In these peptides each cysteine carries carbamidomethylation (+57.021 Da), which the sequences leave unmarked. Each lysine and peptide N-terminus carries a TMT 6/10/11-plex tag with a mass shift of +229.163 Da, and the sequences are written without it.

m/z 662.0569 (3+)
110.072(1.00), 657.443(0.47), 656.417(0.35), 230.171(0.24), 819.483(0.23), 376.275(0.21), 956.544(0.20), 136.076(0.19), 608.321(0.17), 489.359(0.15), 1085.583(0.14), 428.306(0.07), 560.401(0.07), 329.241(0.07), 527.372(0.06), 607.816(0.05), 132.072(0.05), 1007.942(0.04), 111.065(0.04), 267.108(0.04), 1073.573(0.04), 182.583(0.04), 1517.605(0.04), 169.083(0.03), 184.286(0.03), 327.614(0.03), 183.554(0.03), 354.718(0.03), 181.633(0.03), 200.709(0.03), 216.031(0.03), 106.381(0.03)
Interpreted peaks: imm H at 110.072 | imm Y at 136.076 | tag ion at 230.171 | int(HE) at 267.108 | b1+ at 329.241 | y1+ at 376.275 | b2+ at 428.306 | y2+ at 489.359 | b3+ at 527.372 | y3+ at 560.401 | b8++ at 607.816 | b4+ at 656.417 | y4+ at 657.443 | b5+ at 819.483 | b6+ at 956.544 | b7+ at 1085.583
Peptide call: VVVEYHEELPALK
ID confidence: 99%
Modified residues: only the fixed ones
Elemental formula: C87[13C]8H152N18[15N]2O25
Monoisotopic mass: 1983.1447 Da
Precursor mass error: +2.1 ppm
Source protein: Nuclear cap-binding protein subunit 3 (NCBP3, Q53F19)
Protein's organism: Homo sapiens

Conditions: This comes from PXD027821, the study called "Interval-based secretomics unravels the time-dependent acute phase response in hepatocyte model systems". This sample is of Homo sapiens origin. Experimental condition: material: secretome (cell culture supernatant). Digestion enzyme: trypsin. Instrument = Q Exactive.